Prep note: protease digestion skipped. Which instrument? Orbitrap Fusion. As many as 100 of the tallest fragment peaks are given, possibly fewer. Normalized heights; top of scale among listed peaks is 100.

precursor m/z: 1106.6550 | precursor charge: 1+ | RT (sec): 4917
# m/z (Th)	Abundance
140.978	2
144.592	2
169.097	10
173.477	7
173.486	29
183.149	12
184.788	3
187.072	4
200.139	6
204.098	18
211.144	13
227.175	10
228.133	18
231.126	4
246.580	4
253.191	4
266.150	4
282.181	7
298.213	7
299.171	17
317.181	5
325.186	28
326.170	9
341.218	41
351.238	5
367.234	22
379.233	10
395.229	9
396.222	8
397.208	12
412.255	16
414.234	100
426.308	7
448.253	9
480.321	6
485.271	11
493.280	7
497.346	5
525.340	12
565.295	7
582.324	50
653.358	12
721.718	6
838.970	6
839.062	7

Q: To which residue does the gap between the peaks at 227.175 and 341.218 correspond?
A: Spacing 114.043 -> asparagine (N), residue mass 114.043.

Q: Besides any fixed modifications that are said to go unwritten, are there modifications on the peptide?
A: No reportable modification.

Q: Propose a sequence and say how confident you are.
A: LLNLAPAPLNA, 99%

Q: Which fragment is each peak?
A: int. AP = 169.097 | int. PL-CO = 183.149 | int. LN-CO = 200.139 | y2 = 204.098 | int. PL = 211.144 | b2 = 227.175 | int. LN = 228.133 | int. PAP = 266.150 | int. LAP = 282.181 | y3-H2O = 299.171 | y3 = 317.181 | int. PLN = 325.186 | b3 = 341.218 | int. PAPL = 379.233 | y4-H2O = 396.222 | int. LNLA = 412.255 | y4 = 414.234 | y5 = 485.271 | int. PAPLN = 493.280 | a5 = 497.346 | b5 = 525.340 | y6-NH3 = 565.295 | y6 = 582.324 | y7 = 653.358

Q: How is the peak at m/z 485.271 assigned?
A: The ion at m/z 485.271 is y5, corresponding to the last 5 residues (APLNA), charge 1+.